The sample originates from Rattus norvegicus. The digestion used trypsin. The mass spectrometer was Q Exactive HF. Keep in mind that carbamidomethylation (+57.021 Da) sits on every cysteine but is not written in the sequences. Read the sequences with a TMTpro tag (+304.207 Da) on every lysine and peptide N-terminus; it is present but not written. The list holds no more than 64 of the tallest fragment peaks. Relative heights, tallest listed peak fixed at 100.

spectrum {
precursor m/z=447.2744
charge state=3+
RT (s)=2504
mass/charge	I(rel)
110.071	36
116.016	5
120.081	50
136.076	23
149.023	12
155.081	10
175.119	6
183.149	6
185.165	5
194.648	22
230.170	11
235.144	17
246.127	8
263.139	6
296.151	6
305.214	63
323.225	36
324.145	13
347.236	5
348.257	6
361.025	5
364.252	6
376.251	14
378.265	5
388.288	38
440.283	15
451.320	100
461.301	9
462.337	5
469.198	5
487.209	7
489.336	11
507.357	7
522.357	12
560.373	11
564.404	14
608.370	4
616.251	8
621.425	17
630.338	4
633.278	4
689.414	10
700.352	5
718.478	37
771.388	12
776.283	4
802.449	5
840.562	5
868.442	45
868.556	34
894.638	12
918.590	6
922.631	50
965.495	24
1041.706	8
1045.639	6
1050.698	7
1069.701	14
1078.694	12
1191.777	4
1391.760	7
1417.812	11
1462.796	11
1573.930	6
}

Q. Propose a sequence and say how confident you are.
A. ALAEEAK
Match confidence: 0.98
Alternative assignments: nothing close

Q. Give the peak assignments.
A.
451.320  y1
522.357  y2
376.251  b1
489.336  b2
560.373  b3
689.414  b4
348.257  a1
305.214  intact tag

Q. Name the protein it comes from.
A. Plectin (Plec, A0A0G2K5T2), residues 2010 to 2016.

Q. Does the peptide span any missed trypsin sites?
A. Missed cleavages: none.

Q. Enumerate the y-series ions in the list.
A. y1 and y2.